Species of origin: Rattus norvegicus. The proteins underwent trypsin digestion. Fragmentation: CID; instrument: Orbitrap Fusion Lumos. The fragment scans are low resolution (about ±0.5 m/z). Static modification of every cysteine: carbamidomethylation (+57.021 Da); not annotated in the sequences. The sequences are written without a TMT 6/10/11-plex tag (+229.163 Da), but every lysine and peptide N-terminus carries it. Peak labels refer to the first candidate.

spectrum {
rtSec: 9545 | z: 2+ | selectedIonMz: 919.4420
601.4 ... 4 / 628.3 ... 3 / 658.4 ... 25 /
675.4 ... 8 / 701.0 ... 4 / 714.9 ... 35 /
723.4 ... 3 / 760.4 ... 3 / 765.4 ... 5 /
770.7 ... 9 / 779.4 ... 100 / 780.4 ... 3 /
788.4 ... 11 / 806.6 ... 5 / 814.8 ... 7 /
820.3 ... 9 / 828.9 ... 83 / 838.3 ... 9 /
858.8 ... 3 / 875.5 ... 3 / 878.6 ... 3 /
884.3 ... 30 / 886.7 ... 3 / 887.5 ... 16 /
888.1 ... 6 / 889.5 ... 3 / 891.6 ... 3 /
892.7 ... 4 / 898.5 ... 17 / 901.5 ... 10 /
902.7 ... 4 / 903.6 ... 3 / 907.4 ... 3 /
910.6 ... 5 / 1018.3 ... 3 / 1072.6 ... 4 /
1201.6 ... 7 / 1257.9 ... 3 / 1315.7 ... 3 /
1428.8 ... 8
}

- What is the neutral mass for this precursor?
  1836.869 Da, the result of (m/z minus 1.00728) times 2.

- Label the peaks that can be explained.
  658.4	b(10)²⁺
714.9	b(11)²⁺
723.4	b(5)
779.4	b(12)²⁺
820.3	b(6)-H2O
828.9	b(13)²⁺
838.3	b(6)
907.4	b(7)-H2O
910.6	parent-H2O²⁺
1072.6	b(8)
1201.6	b(9)
1315.7	b(10)
1428.8	b(11)

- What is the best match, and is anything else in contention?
  HGAEVDSFENIEVY
Assignment confidence: secure
Alternative assignments: none in contention

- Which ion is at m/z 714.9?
  m/z 714.9 is labelled b(11)²⁺, which refers to the first 11 residues (HGAEVDSFENI), charge 2+.

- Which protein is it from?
  Ectonucleotide pyrophosphatase/phosphodiesterase family member 1 (Enpp1, Q924C3), residues 539 to 552.